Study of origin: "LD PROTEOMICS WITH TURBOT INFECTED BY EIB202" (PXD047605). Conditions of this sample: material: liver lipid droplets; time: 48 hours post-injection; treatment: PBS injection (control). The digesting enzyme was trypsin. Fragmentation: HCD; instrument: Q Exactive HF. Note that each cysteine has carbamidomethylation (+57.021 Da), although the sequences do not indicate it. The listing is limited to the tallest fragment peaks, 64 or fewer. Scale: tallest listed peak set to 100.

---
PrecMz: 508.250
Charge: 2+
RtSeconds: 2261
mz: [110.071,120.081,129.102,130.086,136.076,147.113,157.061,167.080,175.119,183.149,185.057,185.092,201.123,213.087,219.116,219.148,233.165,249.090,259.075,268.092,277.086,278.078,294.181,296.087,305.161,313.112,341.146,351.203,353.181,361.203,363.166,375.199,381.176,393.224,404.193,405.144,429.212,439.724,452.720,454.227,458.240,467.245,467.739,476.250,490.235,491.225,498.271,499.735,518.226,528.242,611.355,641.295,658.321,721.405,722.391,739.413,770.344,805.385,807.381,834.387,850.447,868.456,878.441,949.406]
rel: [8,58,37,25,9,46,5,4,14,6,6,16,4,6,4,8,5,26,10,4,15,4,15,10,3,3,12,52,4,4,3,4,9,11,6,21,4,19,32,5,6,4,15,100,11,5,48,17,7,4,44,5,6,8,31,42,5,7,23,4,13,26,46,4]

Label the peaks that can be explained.
y_1+ +K at 147.113, y_2+ +F at 294.181, y_3+ +G at 351.203, y_4+ +F at 498.271, y_5+ +L at 611.355, y_6+ +Q at 739.413, y_7+ +E at 868.456, b_2+ +M[Oxidation]E at 277.086, b_3+ +Q at 405.144, b_4+ +L at 518.226, y_1-H2O+ at 129.102, y_1-NH3+ at 130.086, y_6-NH3+ at 722.391, y_7-H2O+ at 850.447, b_2-CH4SO+ at 213.087, b_2-H2O+ at 259.075, b_3-CH4SO+ at 341.146, b_4-CH4SO+ at 454.227, b_6-CH4SO+ at 658.321, b_7-CH4SO+ at 805.385, a_2+ at 249.090, a_4+ at 490.235, precursor-CH4SO++ at 476.250, precursor-NH3++ at 499.735, Imm-F at 120.081

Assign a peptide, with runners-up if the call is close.
M[Oxidation]EQLFGFK
ID confidence: 99%

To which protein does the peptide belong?
Gamma-glutamyl carboxylase (ggcx, A0A8D3D455), residues 38 to 45; number of other genes with the same peptide: 1.

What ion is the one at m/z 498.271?
At m/z 498.271 the ion is y_4+, which denotes the last 4 residues (FGFK), charge 1+.

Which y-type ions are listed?
y1, y2, y3, y4, y5, y6 and y7.

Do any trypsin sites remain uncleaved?
Missed cleavages: none.